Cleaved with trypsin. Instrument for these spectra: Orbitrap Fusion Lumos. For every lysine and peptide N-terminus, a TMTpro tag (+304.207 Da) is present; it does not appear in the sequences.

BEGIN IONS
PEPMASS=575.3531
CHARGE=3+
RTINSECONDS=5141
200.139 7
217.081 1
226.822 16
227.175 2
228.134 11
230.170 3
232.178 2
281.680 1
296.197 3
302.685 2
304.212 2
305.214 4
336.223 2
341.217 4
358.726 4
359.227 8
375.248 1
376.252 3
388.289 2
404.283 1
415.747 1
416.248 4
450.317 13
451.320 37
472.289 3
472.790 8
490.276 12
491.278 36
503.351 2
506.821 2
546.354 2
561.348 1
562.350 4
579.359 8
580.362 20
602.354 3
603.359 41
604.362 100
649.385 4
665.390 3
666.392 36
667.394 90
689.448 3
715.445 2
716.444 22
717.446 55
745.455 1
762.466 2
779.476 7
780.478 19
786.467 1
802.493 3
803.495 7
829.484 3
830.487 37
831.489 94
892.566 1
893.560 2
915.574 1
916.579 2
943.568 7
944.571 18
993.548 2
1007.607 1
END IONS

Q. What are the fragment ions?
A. 451.320 (y1+), 580.362 (y2+), 667.394 (y3+), 780.478 (y4+), 893.560 (y5+), 1007.607 (y6+), 376.252 (b1+), 491.278 (b2+), 604.362 (b3+), 717.446 (b4+), 831.489 (b5+), 944.571 (b6+), 562.350 (y2-H2O+), 281.680 (y2-H2O++), 649.385 (y3-H2O+), 762.466 (y4-H2O+), 666.392 (y9-NH3++), 689.448 (a4+), 803.495 (a5+), 916.579 (a6+), 200.139 (IN-CO internal), 217.081 (SE internal), 227.175 (LI internal), 228.134 (IN internal), 341.217 (LIN internal), 305.214 (intact tag)

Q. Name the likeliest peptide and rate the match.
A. ADLINLISEK, probability 0.99

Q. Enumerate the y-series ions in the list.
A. y1, y2, y3, y4, y5 and y6.

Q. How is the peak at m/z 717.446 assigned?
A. Ion: b4+. m/z: 717.446. Corresponds to the first 4 residues (ADLI), charge 1+.